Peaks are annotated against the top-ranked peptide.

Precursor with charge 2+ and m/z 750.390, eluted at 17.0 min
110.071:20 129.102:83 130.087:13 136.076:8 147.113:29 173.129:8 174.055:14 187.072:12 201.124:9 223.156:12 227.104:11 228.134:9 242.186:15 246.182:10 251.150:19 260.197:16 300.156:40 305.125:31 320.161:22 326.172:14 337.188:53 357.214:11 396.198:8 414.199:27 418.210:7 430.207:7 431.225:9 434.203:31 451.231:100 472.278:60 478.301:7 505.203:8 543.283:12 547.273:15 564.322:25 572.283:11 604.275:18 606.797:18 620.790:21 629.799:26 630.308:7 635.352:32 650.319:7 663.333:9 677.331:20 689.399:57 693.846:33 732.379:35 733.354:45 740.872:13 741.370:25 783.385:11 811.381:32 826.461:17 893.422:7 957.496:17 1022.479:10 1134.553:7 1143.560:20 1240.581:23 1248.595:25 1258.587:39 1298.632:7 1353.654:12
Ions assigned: y1-H2O 129.102; y6 689.399; y11 1258.587; y12^2 693.846; b7 811.381; y1 147.113; y11^2 629.799; p-H2O^2 741.370; b11 1240.581; b11^2 620.790; y10 1143.560; imm. H 110.071; b12^2 677.331; y7 826.461; y8 957.496; y2 260.197; b2 242.186; y1-NH3 130.087; b5 543.283; b12 1353.654; b3 357.214; a7 783.385; y10^2 572.283; b9 1022.479; PNAF internal 430.207; y4 478.301
Top candidate: LKDGEMHPNAFIK
Confidence in the match: almost certain, 99%
PTMs: none
Share of listed intensity explained: 43%
Backbone bonds with an ion: 9 of 12
Protein match: ATP/GTP-binding site motif A (P-loop) (MMP0755, Q6LZ74)
Protein positions: 580-592

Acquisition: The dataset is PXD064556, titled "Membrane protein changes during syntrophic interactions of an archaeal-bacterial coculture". Species in the dataset: Nitratidesulfovibrio vulgaris str. Hildenborough and Methanococcus maripaludis S2. Sample conditions: treatment: monoculture; material: whole cells; medium: CCMA medium, anaerobic, 37 °C; time: stationary phase. The proteins were cleaved with trypsin. Which instrument and fragmentation? Orbitrap Exploris 480 and HCD.